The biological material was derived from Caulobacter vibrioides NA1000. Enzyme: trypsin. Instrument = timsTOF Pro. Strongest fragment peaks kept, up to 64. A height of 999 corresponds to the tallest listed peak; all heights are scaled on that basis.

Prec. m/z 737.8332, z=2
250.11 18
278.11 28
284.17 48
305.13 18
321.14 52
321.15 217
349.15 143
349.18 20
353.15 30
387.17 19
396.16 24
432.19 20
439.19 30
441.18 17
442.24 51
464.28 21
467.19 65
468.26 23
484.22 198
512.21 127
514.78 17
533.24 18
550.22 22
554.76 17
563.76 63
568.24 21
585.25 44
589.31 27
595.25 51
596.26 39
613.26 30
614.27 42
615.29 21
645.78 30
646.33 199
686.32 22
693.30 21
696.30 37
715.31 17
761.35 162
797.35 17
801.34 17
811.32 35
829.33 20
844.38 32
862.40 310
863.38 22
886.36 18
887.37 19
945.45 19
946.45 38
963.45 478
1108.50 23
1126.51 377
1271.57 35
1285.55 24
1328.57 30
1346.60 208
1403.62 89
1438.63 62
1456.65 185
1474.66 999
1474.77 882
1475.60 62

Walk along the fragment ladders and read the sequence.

Neutral precursor mass: 1473.652 Da, from m/z 737.8332 at charge 2+.

y ladder, read from the C-terminal end, beginning with water plus a proton (19.018):
y2 284.17: +265.15 = a mass that would fit H + K
y4 442.24: +158.07 = a mass that would fit A + S, or G + T
y5 589.31: +147.07 = F
y6 646.33: +57.02 = G
y7 761.35: +115.02 = D
y8 862.40: +101.05 = T
y9 963.45: +101.05 = T
y10 1126.51: +163.06 = Y
y12 1346.60: +220.09 = a mass that would fit G + Y
y13 1403.62: +57.02 = G
MH+ minus the last y ion: 71.04 = A

b-ion ladder, read starting at the N-terminus, from a single proton (1.007):
b 349.15: +348.14 = an unresolved gap
b 512.21: +163.06 = Y
b 613.26: +101.05 = T
b 829.33: +216.07 = a mass that would fit D + T, or E + S
b 886.36: +57.03 = G
b 1328.57: +442.21 = an unresolved gap
Spacing between the final b ion and MH+ minus water: 128.08 = K

Across the two ladders, b 1328.57 to the complement of y 284.17: 137.07 = H

Partial sequence: AG(220.09 Da)YTTDGF(158.07 Da)HK.

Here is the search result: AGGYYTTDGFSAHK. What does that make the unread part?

220.09: GY, 220.085 by calculation
158.07: SA, 158.069 by calculation
Peptide mass: 1473.652 Da (calculated).

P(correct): 99%
Fragment matches: p (1474.66) | y(9) (963.45) | y(10) (1126.51) | y(8) (862.40) | a(4) (321.15) | y(12) (1346.60) | y(6) (646.33) | a(5) (484.22) | y(7) (761.35) | b(4) (349.15) | b(5) (512.21) | y(13) (1403.62) | y(10)^2 (563.76) | y(4) (442.24) | b(6)-H2O (595.25) | y(2) (284.17) | b(7)-H2O (696.30) | b(8)-H2O (811.32) | y(11)-H2O (1271.57) | y(8)-H2O (844.38) | b(6) (613.26) | b(13) (1328.57) | internal-GGY (278.11) | y(5) (589.31) | y(10)-H2O (1108.50) | y(13)-H2O^2 (693.30) | b(8) (829.33) | y(9)-H2O (945.45) | b(9) iso1 (887.37) | b(9) (886.36) | internal-GGYY (441.18) | y(10)-H2O^2 (554.76) | a(8) (801.34)